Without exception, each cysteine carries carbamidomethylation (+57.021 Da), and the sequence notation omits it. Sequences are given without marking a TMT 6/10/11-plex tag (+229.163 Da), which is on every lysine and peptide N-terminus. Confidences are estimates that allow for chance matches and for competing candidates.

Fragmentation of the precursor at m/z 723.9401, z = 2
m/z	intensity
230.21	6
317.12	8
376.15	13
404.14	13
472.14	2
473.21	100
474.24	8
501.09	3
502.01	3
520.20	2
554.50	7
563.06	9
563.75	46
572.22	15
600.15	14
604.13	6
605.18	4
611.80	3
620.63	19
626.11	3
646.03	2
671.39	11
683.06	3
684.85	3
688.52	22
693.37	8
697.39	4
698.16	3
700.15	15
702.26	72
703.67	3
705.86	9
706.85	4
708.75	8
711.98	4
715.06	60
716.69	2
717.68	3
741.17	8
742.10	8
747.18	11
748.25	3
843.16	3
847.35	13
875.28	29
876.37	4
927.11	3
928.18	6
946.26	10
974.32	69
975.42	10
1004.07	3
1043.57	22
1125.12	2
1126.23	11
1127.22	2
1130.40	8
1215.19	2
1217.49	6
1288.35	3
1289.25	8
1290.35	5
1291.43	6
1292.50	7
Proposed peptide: SSPVFQVPK
Estimated confidence: 0.99
Source protein: Predicted gene, 56451 (Gm56451, A0A338P6I9)
Species: Mus musculus
Neutral mass: 1445.866 Da
Order not shown by the fragments: P8-K9
Peak assignments: 317.12 b1 | 376.15 y1 or a2 | 404.14 b2 | 473.21 y2 or a3 | 501.09 b3 | 572.22 y3 | 600.15 b4 | 700.15 y4 | 715.06 precursor-H2O 2+ | 747.18 b5 | 748.25 b5 iso1 | 847.35 y5 | 875.28 b6 | 876.37 b6 iso1 | 946.26 y6 | 974.32 b7 | 975.42 b7 iso1 | 1043.57 y7 | 1130.40 y8

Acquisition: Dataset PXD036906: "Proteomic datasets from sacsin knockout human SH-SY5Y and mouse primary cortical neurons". The sample is from Mus musculus. The peptides result from digestion with trypsin. Fragment ions were generated by CID. Fragment m/z values are accurate only to about 0.5.